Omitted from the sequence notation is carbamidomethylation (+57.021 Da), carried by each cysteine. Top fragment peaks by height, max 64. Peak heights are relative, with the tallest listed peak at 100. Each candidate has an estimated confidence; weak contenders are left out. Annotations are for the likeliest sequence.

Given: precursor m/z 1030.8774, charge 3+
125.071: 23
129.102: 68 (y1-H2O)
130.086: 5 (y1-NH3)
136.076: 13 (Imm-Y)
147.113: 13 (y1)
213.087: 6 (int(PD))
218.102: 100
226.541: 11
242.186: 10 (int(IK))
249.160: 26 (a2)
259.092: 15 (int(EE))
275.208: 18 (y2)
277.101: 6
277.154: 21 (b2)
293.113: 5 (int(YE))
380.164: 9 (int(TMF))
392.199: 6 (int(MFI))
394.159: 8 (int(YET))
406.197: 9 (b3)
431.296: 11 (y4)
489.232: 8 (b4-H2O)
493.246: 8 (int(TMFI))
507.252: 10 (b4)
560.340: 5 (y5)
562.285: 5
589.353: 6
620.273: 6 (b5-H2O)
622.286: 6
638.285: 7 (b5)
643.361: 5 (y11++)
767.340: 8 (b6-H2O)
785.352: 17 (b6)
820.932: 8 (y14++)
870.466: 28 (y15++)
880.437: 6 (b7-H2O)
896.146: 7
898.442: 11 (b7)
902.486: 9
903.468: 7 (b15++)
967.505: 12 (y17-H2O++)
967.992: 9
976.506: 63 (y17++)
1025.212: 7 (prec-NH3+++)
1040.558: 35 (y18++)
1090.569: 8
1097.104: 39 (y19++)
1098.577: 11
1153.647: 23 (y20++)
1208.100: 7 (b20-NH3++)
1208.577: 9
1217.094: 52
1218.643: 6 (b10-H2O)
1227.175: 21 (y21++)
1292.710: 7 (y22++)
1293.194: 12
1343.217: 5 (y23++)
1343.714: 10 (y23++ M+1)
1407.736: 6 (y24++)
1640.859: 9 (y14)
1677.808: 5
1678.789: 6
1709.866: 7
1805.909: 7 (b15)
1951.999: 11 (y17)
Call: IYETMFIIKPDVPEEERNNLVEGVKK [0.99]
Chemical formula: C139H224N34O43S
Calculated mass: 3089.6107 Da
Precursor mass error: -0.1 ppm
Matched intensity: 69%
Backbone bonds with an ion: 15 of 25
Taxon: Fervidobacterium pennivorans
Order taken from the database: I1-Y2, P10-D11, P13-E15, E16-V21, G23-V24

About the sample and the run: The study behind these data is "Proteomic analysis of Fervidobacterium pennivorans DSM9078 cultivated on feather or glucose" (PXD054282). Species sampled: Fervidobacterium pennivorans DSM 9078. Sample conditions: strain: DSM 9078; genome: CP003260. Digestion protease: trypsin. MS/MS acquired on Orbitrap Exploris 480.